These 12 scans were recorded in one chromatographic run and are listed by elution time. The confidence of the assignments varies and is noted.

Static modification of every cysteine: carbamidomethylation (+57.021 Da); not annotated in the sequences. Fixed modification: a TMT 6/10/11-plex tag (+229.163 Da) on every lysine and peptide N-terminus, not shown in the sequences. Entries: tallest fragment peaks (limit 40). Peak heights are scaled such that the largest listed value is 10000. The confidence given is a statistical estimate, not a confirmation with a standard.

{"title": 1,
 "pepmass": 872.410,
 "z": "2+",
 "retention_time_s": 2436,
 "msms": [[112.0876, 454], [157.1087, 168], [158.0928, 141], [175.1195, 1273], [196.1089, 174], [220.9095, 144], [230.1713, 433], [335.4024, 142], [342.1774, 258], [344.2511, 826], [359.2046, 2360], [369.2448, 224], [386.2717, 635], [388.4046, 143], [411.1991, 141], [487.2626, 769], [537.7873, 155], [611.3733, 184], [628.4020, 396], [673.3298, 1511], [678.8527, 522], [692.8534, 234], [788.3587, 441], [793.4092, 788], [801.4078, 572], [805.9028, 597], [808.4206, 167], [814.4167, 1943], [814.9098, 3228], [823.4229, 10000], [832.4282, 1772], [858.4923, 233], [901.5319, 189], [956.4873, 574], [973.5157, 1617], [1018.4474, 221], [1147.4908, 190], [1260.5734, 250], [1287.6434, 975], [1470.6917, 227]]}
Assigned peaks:
m/z 823.4229: precursor-H3PO4^2
m/z 359.2046: y3
m/z 973.5157: b6
m/z 673.3298: y7-H3PO4
m/z 175.1195: y1
m/z 1287.6434: b10-H3PO4
m/z 487.2626: b6^2
m/z 386.2717: b1
m/z 956.4873: b6-NH3
m/z 112.0876: imm R-NH3
m/z 788.3587: y8-H3PO4
m/z 230.1713: cleaved tag
m/z 628.4020: b3
m/z 342.1774: y3-NH3
m/z 1260.5734: y12-H3PO4
m/z 692.8534: b11-H3PO4^2
m/z 858.4923: b5
m/z 1018.4474: y10-H3PO4
m/z 1147.4908: y11-H3PO4
m/z 611.3733: b3-NH3
m/z 157.1087: y1-H2O
m/z 537.7873: b7^2
m/z 158.0928: y1-NH3
Sequence: RLETEDTSGS(ph)PSR
Confidence: 85%
Could also be: RLETEDTS(ph)GSPSR (confidence 15%)
The site of the modification is ambiguous.

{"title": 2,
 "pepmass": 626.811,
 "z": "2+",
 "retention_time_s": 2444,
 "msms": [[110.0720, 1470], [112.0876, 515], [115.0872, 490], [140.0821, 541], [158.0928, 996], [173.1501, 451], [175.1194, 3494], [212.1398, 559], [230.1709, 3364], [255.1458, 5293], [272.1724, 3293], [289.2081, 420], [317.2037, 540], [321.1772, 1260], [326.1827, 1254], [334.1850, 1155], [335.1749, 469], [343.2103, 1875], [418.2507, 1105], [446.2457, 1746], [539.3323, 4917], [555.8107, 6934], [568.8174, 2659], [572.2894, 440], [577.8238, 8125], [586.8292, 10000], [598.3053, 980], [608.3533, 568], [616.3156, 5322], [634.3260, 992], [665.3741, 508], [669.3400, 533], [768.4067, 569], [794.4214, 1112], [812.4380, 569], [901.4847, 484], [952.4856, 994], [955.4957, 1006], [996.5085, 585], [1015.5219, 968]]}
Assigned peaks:
m/z 577.8238: precursor-H3PO4^2
m/z 616.3156: b4-H3PO4
m/z 255.1458: y2-NH3
m/z 539.3323: y5
m/z 175.1194: y1
m/z 230.1709: cleaved tag
m/z 272.1724: y2
m/z 343.2103: y3
m/z 446.2457: b2
m/z 326.1827: y3-NH3
m/z 418.2507: a2
m/z 158.0928: y1-NH3
m/z 812.4380: b6-H3PO4
m/z 608.3533: y6-H3PO4
m/z 317.2037: b1
m/z 112.0876: imm R-NH3
m/z 289.2081: a1
Sequence: SETS(ph)PVAPR
Confidence: 95%
Could also be: n/a

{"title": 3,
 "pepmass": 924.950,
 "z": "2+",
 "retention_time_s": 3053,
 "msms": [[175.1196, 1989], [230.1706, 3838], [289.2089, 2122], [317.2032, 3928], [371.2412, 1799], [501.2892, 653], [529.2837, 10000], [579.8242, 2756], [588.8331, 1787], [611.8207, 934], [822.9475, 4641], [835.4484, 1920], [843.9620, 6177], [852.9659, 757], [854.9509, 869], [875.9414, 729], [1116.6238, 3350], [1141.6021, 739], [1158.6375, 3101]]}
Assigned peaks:
m/z 529.2837: b3
m/z 317.2032: b1
m/z 230.1706: cleaved tag
m/z 289.2089: a1
m/z 175.1196: y1
m/z 371.2412: y3
m/z 611.8207: y11-H3PO4^2
m/z 501.2892: a3
Sequence: SPDPEM(ox)VPRGS(ph)PVR
Confidence: 90%
Could also be: n/a

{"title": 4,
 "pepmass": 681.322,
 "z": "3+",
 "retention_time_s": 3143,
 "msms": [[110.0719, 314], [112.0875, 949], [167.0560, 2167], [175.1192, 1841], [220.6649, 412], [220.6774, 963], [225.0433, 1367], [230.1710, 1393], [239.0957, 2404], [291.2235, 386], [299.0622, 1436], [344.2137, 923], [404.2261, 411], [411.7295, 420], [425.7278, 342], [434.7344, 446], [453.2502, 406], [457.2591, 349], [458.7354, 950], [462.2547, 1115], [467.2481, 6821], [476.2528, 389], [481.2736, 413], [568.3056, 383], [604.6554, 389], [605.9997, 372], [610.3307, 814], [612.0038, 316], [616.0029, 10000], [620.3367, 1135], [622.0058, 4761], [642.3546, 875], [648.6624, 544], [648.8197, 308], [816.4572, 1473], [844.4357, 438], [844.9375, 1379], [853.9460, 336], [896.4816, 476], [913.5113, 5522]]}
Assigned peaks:
m/z 913.5113: y9
m/z 175.1192: y1
m/z 816.4572: y8
m/z 230.1710: cleaved tag
m/z 620.3367: y6
m/z 112.0875: imm R-NH3
m/z 344.2137: b1
m/z 648.6624: precursor-H3PO4^3
m/z 896.4816: y9-NH3
m/z 481.2736: b2
m/z 568.3056: b3
m/z 457.2591: y9^2
m/z 425.7278: b6-H3PO4^2
m/z 110.0719: imm H
Sequence: NHSGS(ph)RT(ph)PPVALSSSR
Confidence: 90%
Could also be: NHS(ph)GSRT(ph)PPVALSSSR (confidence 5%)
The site of the modification is ambiguous.

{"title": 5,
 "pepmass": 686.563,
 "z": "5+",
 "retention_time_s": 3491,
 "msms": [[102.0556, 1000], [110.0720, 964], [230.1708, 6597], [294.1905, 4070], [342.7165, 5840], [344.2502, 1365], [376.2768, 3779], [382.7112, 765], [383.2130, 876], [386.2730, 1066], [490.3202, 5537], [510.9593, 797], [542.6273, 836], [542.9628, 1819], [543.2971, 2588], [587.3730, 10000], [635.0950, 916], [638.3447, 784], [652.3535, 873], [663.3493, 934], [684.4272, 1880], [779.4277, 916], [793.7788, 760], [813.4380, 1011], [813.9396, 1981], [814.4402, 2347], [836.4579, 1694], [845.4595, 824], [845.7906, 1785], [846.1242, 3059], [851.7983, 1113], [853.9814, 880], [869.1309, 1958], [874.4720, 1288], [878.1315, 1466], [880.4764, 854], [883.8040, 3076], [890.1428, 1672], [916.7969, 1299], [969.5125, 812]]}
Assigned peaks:
m/z 587.3730: y3
m/z 230.1708: cleaved tag
m/z 342.7165: y4^2
m/z 490.3202: y2
m/z 294.1905: y3^2
m/z 376.2768: y1
m/z 684.4272: y4
m/z 386.2730: b1
m/z 813.4380: b10-H3PO4^2
m/z 102.0556: imm E
Sequence: RPNKQEESES(ph)PVDRPLTENPPNK
Confidence: 70%
Could also be: RPNKQEES(ph)ESPVDRPLTENPPNK (confidence 20%)
The site of the modification is ambiguous.

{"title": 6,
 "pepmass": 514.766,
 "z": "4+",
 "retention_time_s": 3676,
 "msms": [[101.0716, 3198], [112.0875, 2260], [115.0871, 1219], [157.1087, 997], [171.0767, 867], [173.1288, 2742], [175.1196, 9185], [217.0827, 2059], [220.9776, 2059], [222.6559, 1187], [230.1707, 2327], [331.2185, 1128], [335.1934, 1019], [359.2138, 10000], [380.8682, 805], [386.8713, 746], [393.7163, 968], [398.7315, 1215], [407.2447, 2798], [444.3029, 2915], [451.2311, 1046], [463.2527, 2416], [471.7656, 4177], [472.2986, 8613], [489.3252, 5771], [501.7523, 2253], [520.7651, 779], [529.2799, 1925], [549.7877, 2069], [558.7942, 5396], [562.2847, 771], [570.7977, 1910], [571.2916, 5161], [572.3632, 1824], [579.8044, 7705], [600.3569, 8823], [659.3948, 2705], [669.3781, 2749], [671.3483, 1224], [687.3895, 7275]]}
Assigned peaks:
m/z 359.2138: b1
m/z 175.1196: y1
m/z 600.3569: b3
m/z 472.2986: b2
m/z 579.8044: y10-H3PO4^2
m/z 687.3895: b4
m/z 471.7656: y8-H3PO4^2
m/z 101.0716: imm Q
m/z 444.3029: y3
m/z 407.2447: y7-H3PO4^2
m/z 669.3781: b4-H2O
m/z 659.3948: a4
m/z 230.1707: cleaved tag
m/z 112.0875: imm R-NH3
m/z 217.0827: int(TD)
m/z 529.2799: y9-H3PO4^2
m/z 572.3632: a3
m/z 222.6559: y3^2
m/z 331.2185: y2
m/z 157.1087: y1-H2O
Sequence: EIQSITDESRGS(ph)IRR
Confidence: 60%
Could also be: EIQSITDES(ph)RGSIRR (confidence 40%)
The site of the modification is ambiguous.

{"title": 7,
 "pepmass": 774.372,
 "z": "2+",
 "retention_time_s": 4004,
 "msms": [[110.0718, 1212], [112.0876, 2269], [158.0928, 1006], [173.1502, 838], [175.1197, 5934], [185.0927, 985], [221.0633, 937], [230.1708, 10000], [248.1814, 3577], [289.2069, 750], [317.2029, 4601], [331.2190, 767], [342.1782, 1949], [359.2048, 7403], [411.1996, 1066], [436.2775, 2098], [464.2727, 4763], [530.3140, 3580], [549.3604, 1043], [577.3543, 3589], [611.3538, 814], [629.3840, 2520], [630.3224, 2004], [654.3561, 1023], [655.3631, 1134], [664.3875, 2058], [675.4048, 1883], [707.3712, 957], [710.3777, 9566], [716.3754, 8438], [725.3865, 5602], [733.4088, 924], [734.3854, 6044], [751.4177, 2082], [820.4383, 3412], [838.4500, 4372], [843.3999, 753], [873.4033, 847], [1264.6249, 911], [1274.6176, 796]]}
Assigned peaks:
m/z 230.1708: cleaved tag
m/z 359.2048: y3
m/z 175.1197: y1
m/z 725.3865: precursor-H3PO4^2
m/z 464.2727: b2
m/z 317.2029: b1
m/z 577.3543: b3
m/z 820.4383: b6-H3PO4
m/z 112.0876: imm R-NH3
m/z 436.2775: a2
m/z 751.4177: b5
m/z 664.3875: b4
m/z 630.3224: y6
m/z 342.1782: y3-NH3
m/z 549.3604: a3
m/z 158.0928: y1-NH3
m/z 185.0927: int(PS)
m/z 733.4088: b5-H2O
m/z 873.4033: y9-H3PO4
m/z 289.2069: a1
Sequence: SFISSS(ph)PSSPSR
Confidence: 45%
Could also be: SFISSSPSS(ph)PSR (confidence 40%); SFISSSPS(ph)SPSR (confidence 10%)
The site of the modification is ambiguous.

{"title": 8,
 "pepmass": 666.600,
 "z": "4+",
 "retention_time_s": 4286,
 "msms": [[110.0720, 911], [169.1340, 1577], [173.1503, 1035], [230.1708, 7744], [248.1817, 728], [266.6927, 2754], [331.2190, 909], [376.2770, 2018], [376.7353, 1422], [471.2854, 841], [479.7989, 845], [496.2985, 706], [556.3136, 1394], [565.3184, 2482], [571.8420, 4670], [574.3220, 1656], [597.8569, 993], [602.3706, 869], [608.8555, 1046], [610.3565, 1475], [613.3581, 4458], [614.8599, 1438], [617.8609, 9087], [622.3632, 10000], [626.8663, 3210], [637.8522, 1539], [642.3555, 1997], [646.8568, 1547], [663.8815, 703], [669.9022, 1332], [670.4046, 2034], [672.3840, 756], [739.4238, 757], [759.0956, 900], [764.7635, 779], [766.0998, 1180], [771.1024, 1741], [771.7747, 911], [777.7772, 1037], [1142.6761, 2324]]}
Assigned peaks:
m/z 230.1708: cleaved tag
m/z 571.8420: y8^2
m/z 266.6927: y2^2
m/z 1142.6761: y8
m/z 670.4046: y10^2 M+1
m/z 376.2770: y1
m/z 669.9022: y10^2
m/z 331.2190: b1
m/z 479.7989: y6^2
m/z 471.2854: y6-NH3^2
m/z 496.2985: b5^2
Sequence: TSSKES(ph)S(ph)PVPSPTLDRK
Confidence: 50%
Could also be: TS(ph)SKESS(ph)PVPSPTLDRK (confidence 15%); TSS(ph)KESS(ph)PVPSPTLDRK (confidence 10%)
The site of the modification is ambiguous.

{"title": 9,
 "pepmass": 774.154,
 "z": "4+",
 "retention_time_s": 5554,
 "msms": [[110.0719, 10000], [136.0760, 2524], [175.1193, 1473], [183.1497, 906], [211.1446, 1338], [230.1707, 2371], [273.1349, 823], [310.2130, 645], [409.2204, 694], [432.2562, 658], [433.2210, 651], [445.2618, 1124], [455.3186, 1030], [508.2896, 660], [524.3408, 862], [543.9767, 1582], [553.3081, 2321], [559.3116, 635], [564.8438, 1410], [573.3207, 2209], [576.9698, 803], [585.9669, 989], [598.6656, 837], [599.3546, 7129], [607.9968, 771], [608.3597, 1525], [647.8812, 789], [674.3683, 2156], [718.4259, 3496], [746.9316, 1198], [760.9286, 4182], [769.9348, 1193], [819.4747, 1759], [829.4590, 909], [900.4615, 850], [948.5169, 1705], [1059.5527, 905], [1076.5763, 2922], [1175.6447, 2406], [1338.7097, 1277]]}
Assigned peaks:
m/z 110.0719: imm H
m/z 599.3546: b8-H3PO4^2
m/z 760.9286: b11-H3PO4^2
m/z 718.4259: y6
m/z 1076.5763: y9
m/z 136.0760: imm Y
m/z 1175.6447: y10
m/z 230.1707: cleaved tag
m/z 573.3207: b4
m/z 674.3683: b5
m/z 819.4747: y7
m/z 948.5169: y8
m/z 175.1193: y1
m/z 564.8438: b7^2
m/z 211.1446: int(PL)
m/z 1338.7097: y11
m/z 445.2618: b3
m/z 455.3186: int(PK)
m/z 585.9669: b12^3
m/z 829.4590: b12-H3PO4^2
m/z 183.1497: int(PL-CO)
m/z 1059.5527: y9-NH3
m/z 647.8812: b9-H3PO4^2
m/z 409.2204: y3
m/z 508.2896: y4
m/z 310.2130: int(PLV)
Sequence: SGAQTPKS(ph)PPEHYVQETPLVFSR
Confidence: 99%
Could also be: n/a

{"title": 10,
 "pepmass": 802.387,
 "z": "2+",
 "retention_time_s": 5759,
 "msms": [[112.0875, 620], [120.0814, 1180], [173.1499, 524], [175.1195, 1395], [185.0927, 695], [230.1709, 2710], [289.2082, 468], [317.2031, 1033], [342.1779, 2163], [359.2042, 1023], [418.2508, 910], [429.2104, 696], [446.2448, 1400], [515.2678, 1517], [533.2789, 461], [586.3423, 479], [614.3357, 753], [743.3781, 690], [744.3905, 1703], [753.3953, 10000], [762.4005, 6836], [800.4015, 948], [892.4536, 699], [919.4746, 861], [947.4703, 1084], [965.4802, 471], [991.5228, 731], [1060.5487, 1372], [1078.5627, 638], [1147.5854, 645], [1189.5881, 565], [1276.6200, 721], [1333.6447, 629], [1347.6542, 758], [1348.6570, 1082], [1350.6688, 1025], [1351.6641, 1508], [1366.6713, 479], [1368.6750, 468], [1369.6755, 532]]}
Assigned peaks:
m/z 753.3953: precursor-H3PO4^2
m/z 230.1709: cleaved tag
m/z 342.1779: y3-NH3
m/z 515.2678: b3-H3PO4
m/z 446.2448: b2
m/z 175.1195: y1
m/z 1060.5487: b8-H3PO4
m/z 120.0814: imm F
m/z 947.4703: b7-H3PO4
m/z 317.2031: b1
m/z 359.2042: y3
m/z 800.4015: b6-H3PO4
m/z 418.2508: a2
m/z 614.3357: b4-H3PO4
m/z 991.5228: y9
m/z 892.4536: y8
m/z 429.2104: y4-NH3
m/z 185.0927: int(SP)
m/z 743.3781: b5-H3PO4
m/z 1147.5854: b9-H3PO4
m/z 112.0875: imm R-NH3
m/z 1189.5881: y11-H3PO4
m/z 289.2082: a1
Sequence: SES(ph)VEGFLSPSR
Confidence: 95%
Could also be: n/a

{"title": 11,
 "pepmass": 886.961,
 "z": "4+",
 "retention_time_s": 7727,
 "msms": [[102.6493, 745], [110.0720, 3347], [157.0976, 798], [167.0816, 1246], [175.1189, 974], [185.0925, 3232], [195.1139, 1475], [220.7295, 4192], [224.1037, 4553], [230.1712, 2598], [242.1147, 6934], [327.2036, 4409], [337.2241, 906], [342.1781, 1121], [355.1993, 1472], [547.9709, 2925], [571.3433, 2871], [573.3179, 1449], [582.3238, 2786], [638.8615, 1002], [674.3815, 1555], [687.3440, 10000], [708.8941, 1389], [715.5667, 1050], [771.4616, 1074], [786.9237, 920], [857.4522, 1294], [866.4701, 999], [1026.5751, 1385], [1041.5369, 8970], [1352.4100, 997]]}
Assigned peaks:
m/z 687.3440: y7
m/z 1041.5369: y11
m/z 242.1147: int(PSG)
m/z 224.1037: int(PSG-H2O)
m/z 110.0720: imm H
m/z 185.0925: int(SP)
m/z 571.3433: b3
m/z 582.3238: b9^2
m/z 230.1712: cleaved tag
m/z 674.3815: b11^2
m/z 195.1139: int(PP)
m/z 355.1993: int(GLPS)
m/z 573.3179: b9-H2O^2
m/z 708.8941: b12-H2O^2
m/z 1026.5751: b8
m/z 857.4522: y9
m/z 167.0816: int(SP-H2O)
m/z 342.1781: y3-NH3
m/z 771.4616: b5
m/z 638.8615: b10^2
m/z 175.1189: y1
m/z 157.0976: int(SP-CO)
Sequence: LNNLSPASHLASSS(ph)PPPGLPSGLPSGLPSGSPSR
Confidence: 40%
Could also be: LNNLSPASHLAS(ph)SSPPPGLPSGLPSGLPSGSPSR (confidence 25%); LNNLSPASHLASSSPPPGLPS(ph)GLPSGLPSGSPSR (confidence 10%); LNNLSPASHLASS(ph)SPPPGLPSGLPSGLPSGSPSR (confidence 10%)
The site of the modification is ambiguous.

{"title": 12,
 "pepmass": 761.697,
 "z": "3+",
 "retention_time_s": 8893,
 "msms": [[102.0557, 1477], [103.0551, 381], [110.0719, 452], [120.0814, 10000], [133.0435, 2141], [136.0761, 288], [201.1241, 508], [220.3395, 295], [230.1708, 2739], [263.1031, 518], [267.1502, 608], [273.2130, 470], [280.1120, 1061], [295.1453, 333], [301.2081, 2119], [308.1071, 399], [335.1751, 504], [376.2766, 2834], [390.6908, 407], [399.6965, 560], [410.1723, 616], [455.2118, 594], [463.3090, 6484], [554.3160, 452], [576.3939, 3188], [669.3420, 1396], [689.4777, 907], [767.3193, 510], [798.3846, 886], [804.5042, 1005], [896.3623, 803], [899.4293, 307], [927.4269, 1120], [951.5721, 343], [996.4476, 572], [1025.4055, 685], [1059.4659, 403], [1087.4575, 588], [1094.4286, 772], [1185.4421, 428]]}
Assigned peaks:
m/z 120.0814: imm F
m/z 463.3090: y2
m/z 576.3939: y3
m/z 376.2766: y1
m/z 230.1708: cleaved tag
m/z 133.0435: imm C(cam)
m/z 301.2081: b1
m/z 102.0557: imm E
m/z 669.3420: b5-H3PO4
m/z 927.4269: b7-H3PO4
m/z 280.1120: int(CF-CO)
m/z 804.5042: y5
m/z 689.4777: y4
m/z 798.3846: b6-H3PO4
m/z 896.3623: b6
m/z 1025.4055: b7
m/z 410.1723: int(FFD)
m/z 267.1502: int(FF-CO)
m/z 1087.4575: b8-H3PO4
m/z 263.1031: int(FD)
m/z 767.3193: b5
m/z 201.1241: int(LS)
m/z 273.2130: a1
m/z 554.3160: b4-H3PO4
m/z 1185.4421: b8
m/z 308.1071: int(CF)
m/z 951.5721: y6
m/z 295.1453: int(FF)
Sequence: APS(ph)SDEECFFDLLSK
Confidence: 55%
Could also be: APSS(ph)DEECFFDLLSK (confidence 45%)
The site of the modification is ambiguous.

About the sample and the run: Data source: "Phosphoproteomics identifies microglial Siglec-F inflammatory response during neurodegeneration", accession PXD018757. Sample species: Mus musculus. Conditions of this sample: method: TMT labelled, phosphopeptide enrichment, LC-MS/MS. Protein cleavage by trypsin. Fragmentation was done with HCD.